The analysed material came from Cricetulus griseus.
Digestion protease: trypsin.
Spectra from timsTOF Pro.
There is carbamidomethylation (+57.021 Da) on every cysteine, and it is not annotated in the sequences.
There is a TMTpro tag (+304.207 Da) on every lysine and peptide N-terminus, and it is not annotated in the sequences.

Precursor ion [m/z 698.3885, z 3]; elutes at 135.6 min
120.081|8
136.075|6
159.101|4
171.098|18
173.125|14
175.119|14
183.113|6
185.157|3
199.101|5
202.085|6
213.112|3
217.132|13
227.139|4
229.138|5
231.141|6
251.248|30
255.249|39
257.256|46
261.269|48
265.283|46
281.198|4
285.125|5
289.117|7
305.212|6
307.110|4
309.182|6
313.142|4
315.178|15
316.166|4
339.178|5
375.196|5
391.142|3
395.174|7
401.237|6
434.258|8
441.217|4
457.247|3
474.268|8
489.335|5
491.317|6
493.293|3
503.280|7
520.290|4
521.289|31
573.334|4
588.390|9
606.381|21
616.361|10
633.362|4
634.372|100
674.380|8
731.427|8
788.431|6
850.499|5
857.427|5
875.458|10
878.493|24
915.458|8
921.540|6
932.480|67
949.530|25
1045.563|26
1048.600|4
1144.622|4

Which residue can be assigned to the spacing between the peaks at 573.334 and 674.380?
Gap 101.046: threonine (T), residue mass 101.048.

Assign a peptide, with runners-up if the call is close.
* ESIPFAVIGSNTVVEAR, firm

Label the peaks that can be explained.
m/z 634.372: b3
m/z 932.480: y9
m/z 521.289: b2
m/z 1045.563: y10
m/z 949.530: b6
m/z 878.493: b5
m/z 606.381: a3
m/z 175.119: y1
m/z 616.361: b3-18
m/z 875.458: y8
m/z 434.258: b1
m/z 915.458: y9-17
m/z 674.380: y6
m/z 731.427: b4
m/z 474.268: y4
m/z 120.081: Imm-F
m/z 503.280: b2-18
m/z 921.540: a6
m/z 788.431: y7
m/z 305.212: tag ion
m/z 850.499: a5
m/z 375.196: y3
m/z 573.334: y5
m/z 1048.600: b7
m/z 1144.622: y11
m/z 316.166: int PFA
m/z 493.293: a2

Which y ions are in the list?
y1, y3, y4, y5, y6, y7, y8, y9, y10 and y11.